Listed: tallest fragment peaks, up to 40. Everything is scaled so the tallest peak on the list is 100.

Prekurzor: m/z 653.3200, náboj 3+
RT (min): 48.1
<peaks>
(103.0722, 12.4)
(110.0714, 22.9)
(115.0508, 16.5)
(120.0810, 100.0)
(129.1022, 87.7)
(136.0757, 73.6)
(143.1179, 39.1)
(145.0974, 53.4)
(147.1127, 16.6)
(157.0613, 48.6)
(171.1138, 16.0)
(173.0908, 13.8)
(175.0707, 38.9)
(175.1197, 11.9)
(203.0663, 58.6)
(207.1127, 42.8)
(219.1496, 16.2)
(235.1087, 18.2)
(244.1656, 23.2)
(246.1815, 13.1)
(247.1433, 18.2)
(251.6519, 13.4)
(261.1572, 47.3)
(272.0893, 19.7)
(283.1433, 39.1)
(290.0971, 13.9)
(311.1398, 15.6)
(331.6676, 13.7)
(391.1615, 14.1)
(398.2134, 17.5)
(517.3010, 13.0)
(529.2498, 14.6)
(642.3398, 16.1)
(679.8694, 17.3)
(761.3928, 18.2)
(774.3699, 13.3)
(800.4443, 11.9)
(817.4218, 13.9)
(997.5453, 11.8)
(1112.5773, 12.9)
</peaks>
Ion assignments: [(147.1127, "y1"), (261.1572, "y2"), (398.2134, "y3"), (529.2498, "y4"), (642.3398, "y5"), (997.5453, "y8"), (1112.5773, "y9"), (679.8694, "y11²⁺"), (761.3928, "y12²⁺"), (203.0663, "b2"), (290.0971, "b3"), (129.1022, "y1-H2O"), (272.0893, "b3-H2O"), (175.0707, "a2"), (207.1127, "internal SF-CO"), (219.1496, "internal FV-CO"), (235.1087, "internal SF"), (247.1433, "internal FV"), (283.1433, "internal FY-CO"), (311.1398, "internal FY"), (110.0714, "immonium H"), (120.0810, "immonium F"), (136.0757, "immonium Y")]
Candidate: SDSFYFVDNKLIMHNK
P(correct): 0.99
Alternatives: none found
Molecular formula: C89H132N22O26S
Monoisotopic mass: 1956.9404 Da
Precursor mass error: -1.1 ppm
Intensity explained: 68%
Backbone bonds with an ion: 11 of 15
From protein: Protein unc-119 homolog B (UNC119B, A6NIH7)
Observed mass: 1956.938 Da
Residues whose order the peaks leave open: S1-D2, F6-V7, N9-L11

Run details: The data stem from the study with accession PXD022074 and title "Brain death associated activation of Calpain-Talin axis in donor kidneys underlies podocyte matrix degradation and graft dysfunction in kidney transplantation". Source species: Homo sapiens. Sample details: run type: fraction series; material: kidney cortex biopsy, pooled; fraction: gel slice 17. Cleavage enzyme: trypsin. Mass spectrometer: Q Exactive HF.